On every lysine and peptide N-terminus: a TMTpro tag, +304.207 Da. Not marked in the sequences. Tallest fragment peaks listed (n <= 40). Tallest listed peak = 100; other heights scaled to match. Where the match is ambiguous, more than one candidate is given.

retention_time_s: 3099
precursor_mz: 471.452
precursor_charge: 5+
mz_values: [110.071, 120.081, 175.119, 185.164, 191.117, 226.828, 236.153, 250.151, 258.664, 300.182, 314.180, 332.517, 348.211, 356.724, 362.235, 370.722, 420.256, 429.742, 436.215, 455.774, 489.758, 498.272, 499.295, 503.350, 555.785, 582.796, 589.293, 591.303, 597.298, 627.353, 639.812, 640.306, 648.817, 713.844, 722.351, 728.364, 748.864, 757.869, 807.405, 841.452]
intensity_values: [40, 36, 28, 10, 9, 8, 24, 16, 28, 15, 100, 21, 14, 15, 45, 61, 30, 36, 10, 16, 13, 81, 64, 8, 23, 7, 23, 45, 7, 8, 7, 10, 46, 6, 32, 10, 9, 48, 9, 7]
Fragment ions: 110.07 imm H, 120.08 imm F, 175.12 y(1), 250.15 b(2)(2+), 314.18 b(3)(2+), 332.52 y(8)(3+), 362.24 b(1), 370.72 b(4)(2+), 420.26 b(5)(2+), 429.74 y(7)(2+), 455.77 b(6)(2+), 489.76 y(8)-17(2+), 498.27 y(8)(2+), 499.30 b(2), 555.79 y(9)(2+), 582.80 y(10)-17(2+), 589.29 y(5), 591.30 y(10)(2+), 627.35 b(3), 639.81 y(11)-18(2+), 640.31 y(11)-17(2+), 648.82 y(11)(2+), 713.84 y(12)-17(2+), 722.35 y(12)(2+), 728.36 y(6)-17, 748.86 y(13)-18(2+), 757.87 y(13)(2+), 807.41 y(14)(2+), 841.45 y(7)-17
Best candidate: GHQLVAFDADHIRPTTDR, probability 99%
Modifications: only the fixed ones
Elemental formula: C96[13C]7H162N30[15N]2O31
Bonds covered: 13 of 17

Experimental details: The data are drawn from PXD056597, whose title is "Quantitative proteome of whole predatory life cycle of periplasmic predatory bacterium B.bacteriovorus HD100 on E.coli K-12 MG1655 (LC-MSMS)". The biological source of the sample is Bdellovibrio bacteriovorus HD100. Conditions of this sample: strain: HD100 and K-12 MG1655; material: cell pellet; genotype: wild type; medium: Ca/HEPES buffer. Proteins were cut into peptides with trypsin. Mass spectrometer used: Orbitrap Fusion Lumos.